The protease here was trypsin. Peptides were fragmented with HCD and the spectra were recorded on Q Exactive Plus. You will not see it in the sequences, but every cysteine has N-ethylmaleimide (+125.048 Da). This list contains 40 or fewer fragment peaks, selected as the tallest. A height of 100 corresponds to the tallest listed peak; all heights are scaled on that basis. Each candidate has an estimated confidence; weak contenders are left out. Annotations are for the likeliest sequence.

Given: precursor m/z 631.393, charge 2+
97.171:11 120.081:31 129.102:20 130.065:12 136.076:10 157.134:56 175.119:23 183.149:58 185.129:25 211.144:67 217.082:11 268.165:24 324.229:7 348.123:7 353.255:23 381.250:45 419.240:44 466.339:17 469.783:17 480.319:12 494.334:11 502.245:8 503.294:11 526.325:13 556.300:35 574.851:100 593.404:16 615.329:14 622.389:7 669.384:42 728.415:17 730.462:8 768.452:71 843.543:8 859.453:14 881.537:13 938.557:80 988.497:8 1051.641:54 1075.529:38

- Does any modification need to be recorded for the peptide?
  No reportable modification.

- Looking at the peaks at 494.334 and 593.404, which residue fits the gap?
  The residue mass of valine (V) is 99.068, which matches the gap of 99.070.

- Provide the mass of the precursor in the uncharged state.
  1260.771 Da. Working: subtract the proton mass 1.00728 from the m/z, then multiply by 2.

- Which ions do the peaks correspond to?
  y10(2+) = 574.851, y8 = 938.557, y6 = 768.452, b2 = 211.144, a2 = 183.149, y9 = 1051.641, b4 = 381.250, y3 = 419.240, y5 = 669.384, y4 = 556.300, immonium F = 120.081, internal PLG = 268.165, a4 = 353.255, y1 = 175.119, a5 = 466.339, y8(2+) = 469.783, b6 = 593.404, y9(2+) = 526.325, y7 = 881.537, internal PLGIV = 480.319, b5 = 494.334, b8 = 843.543, prec-H2O(2+) = 622.389, b3 = 324.229

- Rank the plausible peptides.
  LPLGIVIHPFR (prob. 0.99)

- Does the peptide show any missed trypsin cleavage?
  No, none.

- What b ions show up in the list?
  b2, b3, b4, b5, b6 and b8.

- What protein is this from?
  Secretory 24AB, isoform A (Sec24AB, A1Z813), residues 486 to 496; it is shared, with other genes numbering 1.

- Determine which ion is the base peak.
  Peak at m/z 574.851, assigned y10(2+): the last 10 residues (PLGIVIHPFR), charge 2+.